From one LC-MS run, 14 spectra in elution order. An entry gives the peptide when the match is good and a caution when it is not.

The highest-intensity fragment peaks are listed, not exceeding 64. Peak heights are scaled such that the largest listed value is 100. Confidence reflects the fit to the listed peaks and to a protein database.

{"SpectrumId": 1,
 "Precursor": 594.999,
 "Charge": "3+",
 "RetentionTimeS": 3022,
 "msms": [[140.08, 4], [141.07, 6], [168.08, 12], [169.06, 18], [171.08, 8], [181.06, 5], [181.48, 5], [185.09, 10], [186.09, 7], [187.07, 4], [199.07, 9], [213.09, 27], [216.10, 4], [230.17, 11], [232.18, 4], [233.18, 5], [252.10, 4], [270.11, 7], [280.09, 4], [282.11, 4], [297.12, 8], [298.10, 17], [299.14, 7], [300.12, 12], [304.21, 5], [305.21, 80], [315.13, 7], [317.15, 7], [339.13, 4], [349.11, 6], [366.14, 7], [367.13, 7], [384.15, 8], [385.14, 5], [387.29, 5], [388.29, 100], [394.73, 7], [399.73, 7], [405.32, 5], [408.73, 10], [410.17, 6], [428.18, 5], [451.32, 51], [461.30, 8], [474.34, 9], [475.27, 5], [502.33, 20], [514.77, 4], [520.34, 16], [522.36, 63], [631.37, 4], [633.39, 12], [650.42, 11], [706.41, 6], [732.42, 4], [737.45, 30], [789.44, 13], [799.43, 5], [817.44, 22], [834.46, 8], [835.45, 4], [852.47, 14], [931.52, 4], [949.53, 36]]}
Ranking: {"QGESK(tmtpro)PDSQAK(tmtpro)": "99%"}
Identified fragments: 168.08: b2-H2O, 169.06: b2-NH3, 185.09: int. PD-CO, 186.09: b2, 187.07: int. GE, 213.09: int. PD, 216.10: int. SQ, 282.11: int. PDS-H2O, 297.12: b3-H2O, 298.10: b3-NH3, 300.12: int. PDS, 305.21: intact tag, 315.13: b3, 384.15: b4-H2O, 385.14: b4-NH3, 408.73: b5-H2O^2+, 428.18: int. PDSQ, 451.32: y1, 475.27: y6^2+, 502.33: int. SK(tmtpro)-H2O, 514.77: b7-H2O^2+, 520.34: int. SK(tmtpro), 522.36: y2, 633.39: y3-NH3, 650.42: y3, 706.41: int. GESK(tmtpro), 732.42: int. SK(tmtpro)PD, 737.45: y4, 817.44: b5-NH3, 834.46: b5, 835.45: y5-NH3, 852.47: y5, 931.52: b6, 949.53: y6

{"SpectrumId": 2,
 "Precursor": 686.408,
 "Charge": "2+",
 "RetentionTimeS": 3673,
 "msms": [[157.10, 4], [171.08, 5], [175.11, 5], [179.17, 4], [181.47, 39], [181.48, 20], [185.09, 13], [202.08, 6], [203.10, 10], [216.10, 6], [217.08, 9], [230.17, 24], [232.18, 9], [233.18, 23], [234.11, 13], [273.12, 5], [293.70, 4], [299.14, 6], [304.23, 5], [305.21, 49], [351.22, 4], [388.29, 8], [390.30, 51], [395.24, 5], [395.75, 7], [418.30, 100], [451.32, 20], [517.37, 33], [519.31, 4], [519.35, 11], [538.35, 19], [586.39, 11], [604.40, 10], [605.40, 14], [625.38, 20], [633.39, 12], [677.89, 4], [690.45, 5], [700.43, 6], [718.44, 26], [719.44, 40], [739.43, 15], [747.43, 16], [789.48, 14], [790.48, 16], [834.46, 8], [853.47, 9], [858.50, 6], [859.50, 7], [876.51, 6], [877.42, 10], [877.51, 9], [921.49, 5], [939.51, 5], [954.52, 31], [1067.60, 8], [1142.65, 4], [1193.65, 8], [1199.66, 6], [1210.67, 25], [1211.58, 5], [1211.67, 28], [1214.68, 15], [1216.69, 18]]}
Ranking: {"(tmtpro)-ITNNSSK(tmtpro)": "99%"}
Identified fragments: 305.21: intact tag, 390.30: a1, 418.30: b1, 451.32: y1, 519.35: b2, 538.35: y2, 625.38: y3, 633.39: b3, 677.89: precursor-NH3^2+, 739.43: y4, 747.43: b4, 834.46: b5, 853.47: y5, 921.49: b6, 954.52: y6

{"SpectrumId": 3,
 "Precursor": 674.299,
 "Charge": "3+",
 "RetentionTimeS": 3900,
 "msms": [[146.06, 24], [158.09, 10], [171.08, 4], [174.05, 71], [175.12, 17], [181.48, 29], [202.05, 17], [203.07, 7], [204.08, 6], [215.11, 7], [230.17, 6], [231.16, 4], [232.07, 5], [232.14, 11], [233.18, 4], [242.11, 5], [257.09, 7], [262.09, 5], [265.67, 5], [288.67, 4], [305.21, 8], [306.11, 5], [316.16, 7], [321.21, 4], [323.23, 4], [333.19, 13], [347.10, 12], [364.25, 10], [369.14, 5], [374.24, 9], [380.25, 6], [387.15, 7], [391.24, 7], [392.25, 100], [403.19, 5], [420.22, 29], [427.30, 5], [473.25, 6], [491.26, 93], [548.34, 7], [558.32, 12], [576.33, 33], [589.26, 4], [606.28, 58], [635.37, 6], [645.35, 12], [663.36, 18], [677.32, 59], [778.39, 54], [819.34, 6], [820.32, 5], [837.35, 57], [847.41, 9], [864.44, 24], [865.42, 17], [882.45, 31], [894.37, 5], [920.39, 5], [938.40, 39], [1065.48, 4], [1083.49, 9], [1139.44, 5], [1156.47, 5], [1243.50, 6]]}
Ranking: {"(tmtpro)-SPSSDSW(diox)TC(cam)ADASTGR": "90%"}
Identified fragments: 158.09: y1-NH3, 175.12: y1, 203.07: int. SD, 204.08: int. C(cam)A-CO, 215.11: y2-NH3, 232.07: int. C(cam)A, 232.14: y2, 262.09: int. TC(cam), 305.21: intact tag, 306.11: int. SW(diox), 316.16: y3-NH3, 333.19: y3, 347.10: int. C(cam)AD, 364.25: a1, 387.15: int. PSSD, 392.25: b1, 403.19: y4-NH3, 420.22: y4, 473.25: y5-H2O, 491.26: y5, 548.34: a3, 558.32: b3-H2O, 576.33: b3, 589.26: y6-NH3, 606.28: y6, 635.37: a4, 645.35: b4-H2O, 663.36: b4, 677.32: y7, 778.39: b5, 819.34: y8-H2O, 820.32: y8-NH3, 837.35: y8, 847.41: b6-H2O, 865.42: b6, 920.39: y9-H2O, 938.40: y9, 1065.48: b7-H2O, 1083.49: b7, 1139.44: y10-NH3, 1156.47: y10, 1243.50: y11

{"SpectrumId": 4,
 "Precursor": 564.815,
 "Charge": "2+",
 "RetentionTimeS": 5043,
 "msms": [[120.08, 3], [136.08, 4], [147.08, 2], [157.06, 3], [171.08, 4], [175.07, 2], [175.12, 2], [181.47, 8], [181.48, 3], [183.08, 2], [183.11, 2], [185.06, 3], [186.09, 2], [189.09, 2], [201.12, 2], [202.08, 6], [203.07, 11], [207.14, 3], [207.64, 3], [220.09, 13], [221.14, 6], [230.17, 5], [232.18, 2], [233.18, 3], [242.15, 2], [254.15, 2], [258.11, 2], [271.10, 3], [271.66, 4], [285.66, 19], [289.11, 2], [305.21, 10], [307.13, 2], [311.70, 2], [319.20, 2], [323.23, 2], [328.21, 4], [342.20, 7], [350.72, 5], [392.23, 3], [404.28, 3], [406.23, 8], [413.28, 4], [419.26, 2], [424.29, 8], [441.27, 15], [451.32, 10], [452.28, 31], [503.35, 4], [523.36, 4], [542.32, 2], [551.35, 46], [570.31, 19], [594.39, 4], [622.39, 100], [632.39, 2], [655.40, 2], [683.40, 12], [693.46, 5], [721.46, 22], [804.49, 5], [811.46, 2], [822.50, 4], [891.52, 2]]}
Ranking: {"(tmtpro)-FVAVTSSN": "99%"}
Identified fragments: 120.08: Imm-F, 147.08: int. SS-CO, 157.06: int. SS-H2O, 171.08: int. TS-H2O, 175.07: int. SS, 183.11: int. VT-H2O, 189.09: int. TS, 201.12: int. VT, 202.08: y2-H2O, 203.07: y2-NH3, 220.09: y2, 289.11: y3-H2O, 305.21: intact tag, 307.13: y3, 424.29: a1, 452.28: b1, 523.36: a2, 551.35: b2, 594.39: a3, 622.39: b3, 693.46: a4, 721.46: b4, 804.49: b5-H2O, 822.50: b5, 891.52: b6-H2O

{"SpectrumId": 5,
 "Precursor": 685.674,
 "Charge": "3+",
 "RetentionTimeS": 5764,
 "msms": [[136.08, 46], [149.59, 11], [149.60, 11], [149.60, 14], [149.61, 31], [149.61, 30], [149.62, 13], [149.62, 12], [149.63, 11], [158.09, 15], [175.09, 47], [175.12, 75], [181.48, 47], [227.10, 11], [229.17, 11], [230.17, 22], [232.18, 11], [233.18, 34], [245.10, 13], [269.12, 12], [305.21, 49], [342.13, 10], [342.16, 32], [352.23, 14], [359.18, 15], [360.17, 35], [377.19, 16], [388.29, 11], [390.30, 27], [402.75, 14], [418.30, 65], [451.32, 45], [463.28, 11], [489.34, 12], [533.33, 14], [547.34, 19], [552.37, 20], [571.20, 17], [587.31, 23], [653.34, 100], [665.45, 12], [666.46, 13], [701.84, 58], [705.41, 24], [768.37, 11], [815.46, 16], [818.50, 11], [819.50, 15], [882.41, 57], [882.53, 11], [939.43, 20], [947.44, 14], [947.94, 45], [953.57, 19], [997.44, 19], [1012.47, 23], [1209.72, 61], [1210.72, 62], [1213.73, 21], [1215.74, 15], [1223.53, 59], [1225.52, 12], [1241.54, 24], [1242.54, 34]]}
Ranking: {"(tmtpro)-IEREPEDNDYLW(ox)R": "90%"}
Identified fragments: 136.08: Imm-Y, 158.09: y1-NH3, 175.12: y1, 305.21: intact tag, 342.13: int. PED, 352.23: b3^2+, 359.18: y2-H2O, 360.17: y2-NH3, 377.19: y2, 390.30: a1, 418.30: b1, 547.34: b2, 571.20: int. PEDND, 587.31: b7^2+, 653.34: y4, 701.84: b9^2+, 768.37: y5, 815.46: b4-NH3, 882.41: y6, 997.44: y7, 1223.53: y9

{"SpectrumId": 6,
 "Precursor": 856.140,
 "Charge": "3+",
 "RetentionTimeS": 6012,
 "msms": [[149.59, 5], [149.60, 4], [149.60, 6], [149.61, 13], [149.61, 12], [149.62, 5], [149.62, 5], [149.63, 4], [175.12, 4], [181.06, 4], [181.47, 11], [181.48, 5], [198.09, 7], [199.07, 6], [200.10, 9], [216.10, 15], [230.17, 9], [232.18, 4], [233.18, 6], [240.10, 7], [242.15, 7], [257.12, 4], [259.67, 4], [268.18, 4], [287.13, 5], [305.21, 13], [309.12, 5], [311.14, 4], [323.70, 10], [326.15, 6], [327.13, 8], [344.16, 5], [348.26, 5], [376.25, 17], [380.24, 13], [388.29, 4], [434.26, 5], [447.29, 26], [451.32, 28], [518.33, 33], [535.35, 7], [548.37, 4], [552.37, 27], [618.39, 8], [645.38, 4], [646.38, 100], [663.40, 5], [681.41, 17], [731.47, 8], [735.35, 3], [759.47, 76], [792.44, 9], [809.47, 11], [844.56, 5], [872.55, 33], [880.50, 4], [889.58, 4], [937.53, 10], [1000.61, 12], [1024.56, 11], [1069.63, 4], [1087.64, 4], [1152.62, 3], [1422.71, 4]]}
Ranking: {"(tmtpro)-AAAQLLQSQAQQSGAQQ(deam)TK(tmtpro)": "99%"}
Identified fragments: 198.09: int. QS-H2O, 200.10: int. AQ, 216.10: int. QS, 242.15: int. QL, 257.12: int. QQ, 287.13: int. SQA, 305.21: intact tag, 326.15: int. QSQ-H2O, 344.16: int. QSQ, 348.26: a1, 376.25: b1, 447.29: b2, 451.32: y1, 518.33: b3, 552.37: y2, 618.39: a4, 646.38: b4, 663.40: y3-H2O, 681.41: y3, 731.47: a5, 759.47: b5, 792.44: y4-NH3, 809.47: y4, 844.56: a6, 872.55: b6, 880.50: y5, 937.53: y6, 1000.61: b7, 1024.56: y7, 1069.63: b8-H2O, 1087.64: b8, 1152.62: y8

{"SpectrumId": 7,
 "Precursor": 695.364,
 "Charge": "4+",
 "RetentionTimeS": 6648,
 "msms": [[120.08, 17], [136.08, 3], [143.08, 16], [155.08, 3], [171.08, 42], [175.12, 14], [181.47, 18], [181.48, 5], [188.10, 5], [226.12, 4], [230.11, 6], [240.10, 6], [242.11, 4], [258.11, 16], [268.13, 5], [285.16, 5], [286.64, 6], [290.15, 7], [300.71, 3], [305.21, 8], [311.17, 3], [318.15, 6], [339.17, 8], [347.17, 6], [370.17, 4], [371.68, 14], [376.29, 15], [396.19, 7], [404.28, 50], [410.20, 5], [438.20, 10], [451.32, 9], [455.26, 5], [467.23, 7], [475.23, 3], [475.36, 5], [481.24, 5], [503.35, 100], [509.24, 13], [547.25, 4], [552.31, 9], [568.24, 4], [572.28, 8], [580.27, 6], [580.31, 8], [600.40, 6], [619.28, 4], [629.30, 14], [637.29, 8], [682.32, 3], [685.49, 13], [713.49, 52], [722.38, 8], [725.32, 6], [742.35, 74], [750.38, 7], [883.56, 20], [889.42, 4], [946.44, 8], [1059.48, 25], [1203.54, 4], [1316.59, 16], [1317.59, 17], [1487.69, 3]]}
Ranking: {"(tmtpro)-VVPLP(ox)GPP(ox)GAAGLP(ox)GSP(ox)GFP(ox)GPQGDR": "70%", "another sequence or form": "30%"}
Identified fragments: 120.08: Imm-F, 143.08: int. AA, 155.08: int. GP, 171.08: int. P(ox)G, 175.12: y1, 226.12: int. PQ, 240.10: int. P(ox)GS-H2O, 242.11: int. P(ox)GA, 258.11: int. P(ox)GS, 268.13: int. P(ox)GP, 286.64: y5^2+, 290.15: y2, 305.21: intact tag, 318.15: int. P(ox)GF, 339.17: int. PP(ox)GA, 347.17: y3, 370.17: int. P(ox)GAAG, 371.68: y7^2+, 376.29: a1, 396.19: int. P(ox)GPQ, 404.28: b1, 410.20: int. PP(ox)GAA, 438.20: int. P(ox)GPP(ox)G, 467.23: int. PP(ox)GAAG, 475.23: y4, 475.36: a2, 503.35: b2, 509.24: int. P(ox)GPP(ox)GA, 568.24: int. P(ox)GPQGD, 572.28: y5, 600.40: b3, 629.30: y6, 685.49: a4, 713.49: b4, 725.32: y7-NH3, 742.35: y7, 883.56: b6, 889.42: y8, 946.44: y9, 1059.48: y10, 1203.54: y12, 1316.59: y13, 1317.59: y13 isotope

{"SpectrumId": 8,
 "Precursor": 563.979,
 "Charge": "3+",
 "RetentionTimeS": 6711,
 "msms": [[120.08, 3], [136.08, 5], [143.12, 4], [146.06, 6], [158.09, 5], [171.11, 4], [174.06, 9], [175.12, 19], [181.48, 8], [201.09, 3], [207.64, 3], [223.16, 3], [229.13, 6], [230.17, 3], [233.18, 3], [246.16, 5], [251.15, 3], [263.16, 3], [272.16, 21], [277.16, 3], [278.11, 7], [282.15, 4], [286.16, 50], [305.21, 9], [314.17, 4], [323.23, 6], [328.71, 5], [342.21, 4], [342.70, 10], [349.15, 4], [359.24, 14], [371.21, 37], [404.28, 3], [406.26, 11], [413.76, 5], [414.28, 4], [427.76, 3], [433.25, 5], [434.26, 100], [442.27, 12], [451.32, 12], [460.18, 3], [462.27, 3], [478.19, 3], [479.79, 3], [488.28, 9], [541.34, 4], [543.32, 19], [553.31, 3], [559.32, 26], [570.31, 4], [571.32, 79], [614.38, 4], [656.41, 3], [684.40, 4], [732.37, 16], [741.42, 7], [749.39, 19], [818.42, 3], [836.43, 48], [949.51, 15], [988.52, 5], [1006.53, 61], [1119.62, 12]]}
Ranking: {"(tmtpro)-EHLGLSW(kyn)AELAR": "90%"}
Identified fragments: 143.12: int. LG-CO, 158.09: y1-NH3, 171.11: int. LG, 175.12: y1, 201.09: int. AE, 223.16: int. HL-CO, 229.13: y2-NH3, 246.16: y2, 251.15: int. HL, 277.16: b2-H2O^2+, 278.11: int. SW(kyn), 286.16: b2^2+, 305.21: intact tag, 314.17: int. AEL, 342.21: y3-NH3, 342.70: b3^2+, 349.15: int. SW(kyn)A, 359.24: y3, 371.21: b4^2+, 406.26: a1, 427.76: b5^2+, 434.26: b1, 462.27: b6-H2O^2+, 478.19: int. SW(kyn)AE, 488.28: y4, 543.32: a2, 553.31: b2-H2O, 559.32: y5, 571.32: b2, 656.41: a3, 684.40: b3, 732.37: y6-NH3, 741.42: b4, 749.39: y6, 818.42: y7-H2O, 836.43: y7, 949.51: y8, 988.52: y9-H2O, 1006.53: y9, 1119.62: y10

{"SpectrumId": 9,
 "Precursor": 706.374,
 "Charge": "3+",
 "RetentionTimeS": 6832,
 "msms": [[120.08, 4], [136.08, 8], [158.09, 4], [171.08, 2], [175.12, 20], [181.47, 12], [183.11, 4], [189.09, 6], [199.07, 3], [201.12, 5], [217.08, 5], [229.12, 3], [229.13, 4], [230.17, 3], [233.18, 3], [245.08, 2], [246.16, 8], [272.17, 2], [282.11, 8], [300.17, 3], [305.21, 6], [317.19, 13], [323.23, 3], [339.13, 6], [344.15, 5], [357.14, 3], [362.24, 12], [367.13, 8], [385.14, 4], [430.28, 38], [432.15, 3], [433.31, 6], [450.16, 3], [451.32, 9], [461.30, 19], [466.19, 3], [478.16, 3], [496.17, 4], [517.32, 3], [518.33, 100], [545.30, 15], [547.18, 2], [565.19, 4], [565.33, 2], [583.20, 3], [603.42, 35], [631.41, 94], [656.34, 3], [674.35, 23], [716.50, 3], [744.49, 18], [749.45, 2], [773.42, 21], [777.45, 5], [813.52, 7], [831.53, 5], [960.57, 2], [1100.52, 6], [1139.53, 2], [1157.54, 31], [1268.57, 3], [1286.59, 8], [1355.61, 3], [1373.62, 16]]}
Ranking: {"(tmtpro)-GVGIISEGN(-nh3)ETVEDIAAR": "70%", "another sequence or form": "30%"}
Identified fragments: 158.09: y1-NH3, 175.12: y1, 183.11: int. IS-H2O, 189.09: int. SE-CO, 199.07: int. SE-H2O, 201.12: int. IS, 217.08: int. SE, 229.12: int. VE, 229.13: y2-NH3, 245.08: int. ED, 246.16: y2, 300.17: y3-NH3, 305.21: intact tag, 317.19: y3, 344.15: int. VED, 362.24: b1, 385.14: int. GN(-nh3)ET, 430.28: y4, 433.31: a2, 461.30: b2, 518.33: b3, 545.30: y5, 603.42: a4, 631.41: b4, 656.34: y6-H2O, 674.35: y6, 716.50: a5, 744.49: b5, 773.42: y7, 813.52: b6-H2O, 831.53: b6, 960.57: b7, 1100.52: y10, 1139.53: y11-H2O, 1157.54: y11, 1268.57: y12-H2O, 1286.59: y12, 1355.61: y13-H2O, 1373.62: y13

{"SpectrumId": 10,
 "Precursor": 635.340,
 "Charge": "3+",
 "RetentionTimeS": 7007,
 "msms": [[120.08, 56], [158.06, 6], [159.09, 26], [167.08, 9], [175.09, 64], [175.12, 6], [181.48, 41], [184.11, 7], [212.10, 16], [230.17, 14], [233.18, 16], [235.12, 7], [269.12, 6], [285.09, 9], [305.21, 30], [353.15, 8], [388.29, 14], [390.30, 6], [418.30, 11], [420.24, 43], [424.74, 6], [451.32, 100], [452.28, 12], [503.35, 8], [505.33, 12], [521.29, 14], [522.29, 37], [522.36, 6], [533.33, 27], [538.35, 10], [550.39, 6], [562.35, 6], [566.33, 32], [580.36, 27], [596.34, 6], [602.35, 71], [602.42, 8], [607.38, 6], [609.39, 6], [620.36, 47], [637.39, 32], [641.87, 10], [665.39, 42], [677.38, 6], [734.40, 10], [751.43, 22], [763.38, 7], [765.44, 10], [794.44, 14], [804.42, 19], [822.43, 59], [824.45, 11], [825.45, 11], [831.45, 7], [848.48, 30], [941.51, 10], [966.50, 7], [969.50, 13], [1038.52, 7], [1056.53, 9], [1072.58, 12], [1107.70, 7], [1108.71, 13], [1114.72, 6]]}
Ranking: {"(tmtpro)-DISW(ox)FSPNGEK(tmtpro)": "75%", "another sequence or form": "25%"}
Identified fragments: 120.08: Imm-F, 159.09: Imm-W, 184.11: int. PN-CO, 212.10: int. PN, 269.12: int. PNG, 305.21: intact tag, 420.24: b1, 424.74: y5^2+, 451.32: y1, 505.33: a2, 533.33: b2, 562.35: y2-H2O, 580.36: y2, 602.35: b3-H2O, 620.36: b3, 637.39: y3, 734.40: y4-NH3, 751.43: y4, 794.44: a4, 804.42: b4-H2O, 822.43: b4, 831.45: y5-NH3, 848.48: y5, 941.51: a5, 969.50: b5, 1038.52: b6-H2O, 1056.53: b6

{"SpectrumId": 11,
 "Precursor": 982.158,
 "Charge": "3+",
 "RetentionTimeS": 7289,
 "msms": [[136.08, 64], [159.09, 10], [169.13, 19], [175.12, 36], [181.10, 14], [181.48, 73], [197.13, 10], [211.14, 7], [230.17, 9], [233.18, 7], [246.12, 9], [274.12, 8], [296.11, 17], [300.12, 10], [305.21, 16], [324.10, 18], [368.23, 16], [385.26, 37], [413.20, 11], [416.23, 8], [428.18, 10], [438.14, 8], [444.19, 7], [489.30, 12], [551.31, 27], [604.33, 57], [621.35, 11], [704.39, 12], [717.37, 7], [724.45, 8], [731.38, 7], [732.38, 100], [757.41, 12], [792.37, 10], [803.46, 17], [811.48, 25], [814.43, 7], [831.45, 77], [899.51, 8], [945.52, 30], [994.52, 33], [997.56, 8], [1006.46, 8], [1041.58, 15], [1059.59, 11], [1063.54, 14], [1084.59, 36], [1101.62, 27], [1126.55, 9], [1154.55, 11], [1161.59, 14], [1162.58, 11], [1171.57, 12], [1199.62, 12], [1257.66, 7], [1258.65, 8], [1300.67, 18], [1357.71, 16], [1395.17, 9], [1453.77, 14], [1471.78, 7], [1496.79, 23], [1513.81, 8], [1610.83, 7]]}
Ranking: {"(tmtpro)-PSDQVYC(cam)YNPVTDSWSTVRPLR": "99%"}
Identified fragments: 136.08: Imm-Y, 159.09: Imm-W, 169.13: int. PV-CO, 175.12: y1, 197.13: int. PV, 211.14: int. PL, 246.12: int. SW-CO, 274.12: int. SW, 296.11: int. YC(cam)-CO, 305.21: intact tag, 324.10: int. YC(cam), 368.23: y3-NH3, 385.26: y3, 413.20: int. PVTD, 438.14: int. C(cam)YN, 489.30: b2, 551.31: y9^2+, 604.33: b3, 704.39: a4, 724.45: y6-NH3, 732.38: b4, 757.41: y13^2+, 803.46: a5, 811.48: y7-NH3, 814.43: y14^2+, 831.45: b5, 994.52: b6, 997.56: y8-NH3, 1084.59: y9-NH3, 1101.62: y9, 1126.55: a7, 1154.55: b7, 1199.62: y10-NH3, 1300.67: y11-NH3, 1496.79: y13-NH3, 1513.81: y13, 1610.83: y14-NH3

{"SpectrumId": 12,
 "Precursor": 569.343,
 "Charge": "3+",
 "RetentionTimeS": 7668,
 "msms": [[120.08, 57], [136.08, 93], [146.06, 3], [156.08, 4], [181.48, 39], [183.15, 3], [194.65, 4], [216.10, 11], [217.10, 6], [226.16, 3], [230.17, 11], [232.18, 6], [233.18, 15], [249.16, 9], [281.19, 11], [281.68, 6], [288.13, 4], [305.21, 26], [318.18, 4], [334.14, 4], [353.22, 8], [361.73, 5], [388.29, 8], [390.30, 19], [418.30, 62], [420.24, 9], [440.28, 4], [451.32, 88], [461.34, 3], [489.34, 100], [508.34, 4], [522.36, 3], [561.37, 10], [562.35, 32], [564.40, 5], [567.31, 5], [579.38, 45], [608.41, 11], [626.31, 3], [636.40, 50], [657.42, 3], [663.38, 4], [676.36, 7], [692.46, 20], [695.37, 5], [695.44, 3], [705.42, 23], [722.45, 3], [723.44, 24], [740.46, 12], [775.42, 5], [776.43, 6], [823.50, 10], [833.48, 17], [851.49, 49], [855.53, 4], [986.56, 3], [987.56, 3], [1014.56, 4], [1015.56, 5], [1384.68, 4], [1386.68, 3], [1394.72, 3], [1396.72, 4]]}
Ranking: {"(tmtpro)-IAFSQYLQK(tmtpro)": "99%"}
Identified fragments: 120.08: Imm-F, 136.08: Imm-Y, 216.10: int. SQ, 226.16: y1^2+, 281.68: y2-NH3^2+, 305.21: intact tag, 390.30: a1, 418.30: b1, 451.32: y1, 461.34: a2, 489.34: b2, 561.37: y2-H2O, 562.35: y2-NH3, 579.38: y2, 608.41: a3, 636.40: b3, 692.46: y3, 695.44: a4, 705.42: b4-H2O, 723.44: b4, 823.50: a5, 833.48: b5-H2O, 851.49: b5, 855.53: y4, 986.56: a6, 987.56: a6 isotope, 1014.56: b6, 1015.56: b6 isotope

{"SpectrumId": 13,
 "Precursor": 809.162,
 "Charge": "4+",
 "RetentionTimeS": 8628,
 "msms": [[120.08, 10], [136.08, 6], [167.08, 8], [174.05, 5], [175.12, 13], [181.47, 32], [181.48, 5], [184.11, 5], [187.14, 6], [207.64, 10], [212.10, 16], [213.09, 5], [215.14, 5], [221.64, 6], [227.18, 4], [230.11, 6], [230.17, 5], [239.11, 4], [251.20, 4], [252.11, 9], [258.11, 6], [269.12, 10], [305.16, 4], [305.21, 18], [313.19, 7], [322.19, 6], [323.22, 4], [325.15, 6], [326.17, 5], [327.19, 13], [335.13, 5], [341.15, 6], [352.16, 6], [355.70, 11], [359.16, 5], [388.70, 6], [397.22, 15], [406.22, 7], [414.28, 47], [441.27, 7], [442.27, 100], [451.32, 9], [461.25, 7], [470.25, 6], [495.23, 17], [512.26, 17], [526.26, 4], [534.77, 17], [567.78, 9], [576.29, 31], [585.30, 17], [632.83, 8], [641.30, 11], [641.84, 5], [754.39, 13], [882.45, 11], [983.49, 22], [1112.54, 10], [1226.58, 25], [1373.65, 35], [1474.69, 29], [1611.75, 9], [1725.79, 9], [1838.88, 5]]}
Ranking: {"(tmtpro)-HPNGTQETILLNHTFNETQIEW(kyn)FR": "90%"}
Identified fragments: 120.08: Imm-F, 175.12: y1, 184.11: int. PN-CO, 187.14: int. TI-CO, 212.10: int. PN, 215.14: int. TI, 221.64: b1^2+, 227.18: int. IL, 230.11: int. TQ, 239.11: int. HT, 252.11: int. NH, 258.11: int. QE, 269.12: int. PNG, 305.16: y2-NH3, 305.21: intact tag, 322.19: y2, 327.19: b3^2+, 341.15: int. TQE-H2O, 355.70: b4^2+, 359.16: int. TQE, 397.22: b5-H2O^2+, 406.22: b5^2+, 414.28: a1, 442.27: b1, 461.25: b6-H2O^2+, 470.25: b6^2+, 495.23: y3-NH3, 512.26: y3, 526.26: b7-NH3^2+, 534.77: b7^2+, 576.29: b8-H2O^2+, 585.30: b8^2+, 632.83: b9-H2O^2+, 641.30: y4, 641.84: b9^2+, 754.39: y5, 882.45: y6, 983.49: y7, 1112.54: y8, 1226.58: y9, 1373.65: y10, 1474.69: y11, 1611.75: y12, 1725.79: y13, 1838.88: y14

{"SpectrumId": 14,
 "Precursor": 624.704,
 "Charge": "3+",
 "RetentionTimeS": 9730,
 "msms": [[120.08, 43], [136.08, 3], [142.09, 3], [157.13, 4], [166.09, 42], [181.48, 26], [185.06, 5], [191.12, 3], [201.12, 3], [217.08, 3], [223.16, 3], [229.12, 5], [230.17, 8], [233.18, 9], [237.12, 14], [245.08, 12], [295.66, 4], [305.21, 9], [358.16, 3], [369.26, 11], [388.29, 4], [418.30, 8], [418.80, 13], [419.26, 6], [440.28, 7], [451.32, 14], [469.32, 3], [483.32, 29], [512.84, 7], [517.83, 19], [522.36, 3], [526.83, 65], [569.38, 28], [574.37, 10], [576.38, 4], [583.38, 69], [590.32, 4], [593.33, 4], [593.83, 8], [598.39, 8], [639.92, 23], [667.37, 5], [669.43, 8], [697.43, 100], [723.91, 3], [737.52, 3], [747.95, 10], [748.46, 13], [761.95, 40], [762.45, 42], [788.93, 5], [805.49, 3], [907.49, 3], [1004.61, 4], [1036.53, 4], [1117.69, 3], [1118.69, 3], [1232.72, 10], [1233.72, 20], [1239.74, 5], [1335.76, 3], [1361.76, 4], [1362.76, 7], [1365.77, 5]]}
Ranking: {"(tmtpro)-K(tmtpro)VESLLDELAF": "99%"}
Identified fragments: 120.08: Imm-F, 166.09: y1, 201.12: int. SL, 217.08: int. ES, 229.12: int. VE, 237.12: y2, 245.08: int. DE, 305.21: intact tag, 358.16: int. LDE, 369.26: b1^2+, 418.80: b2^2+, 483.32: b3^2+, 517.83: b4-H2O^2+, 526.83: b4^2+, 574.37: b5-H2O^2+, 583.38: b5^2+, 639.92: b6^2+, 697.43: b7^2+, 737.52: b1, 761.95: b8^2+, 762.45: b8^2+ isotope

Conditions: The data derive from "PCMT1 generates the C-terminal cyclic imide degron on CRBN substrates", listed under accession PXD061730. Organisms in this study: Homo sapiens and Mus musculus. The study tests whether the enzyme PCMT1 forms the C-terminal cyclic imide degron recognised by cereblon (CRBN), and how PCMT1 and CRBN regulate substrates such as GLUL and PPA1. The deposited runs are high-pH fractions of one TMT-multiplexed proteome of hippocampus from wild-type and Crbn knockout mice, with 4 mice per genotype. Sample conditions: run type: fraction series; material: hippocampus; tmt channels: wild type and Crbn knockout mice (4 each); fraction: 14. The proteins were cleaved with trypsin. Mass spectrometer Orbitrap Eclipse, fragmentation HCD.